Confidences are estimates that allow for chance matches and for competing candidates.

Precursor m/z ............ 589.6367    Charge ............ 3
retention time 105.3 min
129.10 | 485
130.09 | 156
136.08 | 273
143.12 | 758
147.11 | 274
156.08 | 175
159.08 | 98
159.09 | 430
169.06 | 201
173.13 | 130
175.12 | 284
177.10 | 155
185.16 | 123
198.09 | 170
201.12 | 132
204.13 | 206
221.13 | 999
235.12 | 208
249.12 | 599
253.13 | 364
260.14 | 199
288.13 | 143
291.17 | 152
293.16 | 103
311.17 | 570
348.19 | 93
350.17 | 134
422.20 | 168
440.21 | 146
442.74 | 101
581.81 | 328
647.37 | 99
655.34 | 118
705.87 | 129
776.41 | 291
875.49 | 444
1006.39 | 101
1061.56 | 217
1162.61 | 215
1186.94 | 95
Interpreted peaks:
m/z 147.11: y1 +K
m/z 204.13: y2 +G
m/z 291.17: y3 +S
m/z 260.14: y5++ +DI
m/z 647.37: y6 +K
m/z 776.41: y7 +E
m/z 875.49: y8 +V
m/z 1061.56: y9 +W
m/z 1162.61: y10 +T
m/z 581.81: y10++
m/z 655.34: y11++ +F
m/z 705.87: y12++ +T
m/z 129.10: y1-H2O
m/z 130.09: y1-NH3
m/z 169.06: b2-H2O
m/z 440.21: b5-H2O
m/z 159.08: a2
m/z 350.17: internal TFT
m/z 159.09: imm. W
Shortlist:
1. EGGITFTWVEKDISGK [firm]
Modified residues: none
Elemental formula: C80H123N19O26
Source protein: Signal transducer and activator of transcription (stat3, A0A8C4NU05)
Location: 617-632
Order taken from the database: E1-I4, D12-I13

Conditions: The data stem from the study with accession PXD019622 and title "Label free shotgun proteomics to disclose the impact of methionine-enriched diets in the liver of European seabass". The sample was sourced from Dicentrarchus labrax. Digestion of the proteins employed trypsin. Instrument | Q Exactive.